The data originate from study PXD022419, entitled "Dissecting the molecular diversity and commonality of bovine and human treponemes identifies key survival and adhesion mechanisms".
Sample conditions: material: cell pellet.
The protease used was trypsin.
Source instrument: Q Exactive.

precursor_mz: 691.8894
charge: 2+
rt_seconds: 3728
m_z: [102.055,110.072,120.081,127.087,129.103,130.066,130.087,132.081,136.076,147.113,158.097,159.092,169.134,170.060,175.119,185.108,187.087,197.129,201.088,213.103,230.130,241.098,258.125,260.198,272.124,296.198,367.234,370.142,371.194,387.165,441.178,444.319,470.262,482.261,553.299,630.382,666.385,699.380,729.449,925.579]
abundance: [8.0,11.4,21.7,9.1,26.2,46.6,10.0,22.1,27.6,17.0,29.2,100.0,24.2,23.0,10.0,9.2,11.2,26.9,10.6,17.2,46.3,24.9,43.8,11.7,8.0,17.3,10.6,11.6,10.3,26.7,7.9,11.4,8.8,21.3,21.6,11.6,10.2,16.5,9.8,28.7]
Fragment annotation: 147.113 (y1 +K), 260.198 (y2 +L), 444.319 (y4 +AL), 630.382 (y6 +AD), 729.449 (y7 +V), 925.579 (y9 +PV), 258.125 (b2 +WA), 387.165 (b3 +E), 129.103 (y1-H2O), 130.087 (y1-NH3), 230.130 (a2), 272.124 (AEA internal), 296.198 (PVV internal), 367.234 (APVV internal), 371.194 (ADAL internal), 482.261 (PVVAD internal), 553.299 (PVVADA internal), 102.055 (Imm-E), 159.092 (Imm-W)
Leading candidate: WAEAPVVADALLK
Conf.: very high, 99%
Other candidates: none in contention
Molecular formula: C65H103N15O18
Cleavages seen: 8 of 12
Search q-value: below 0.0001
Order not fixed by the main ion series: W1-A2, P5-V6, A8-D9, A10-L11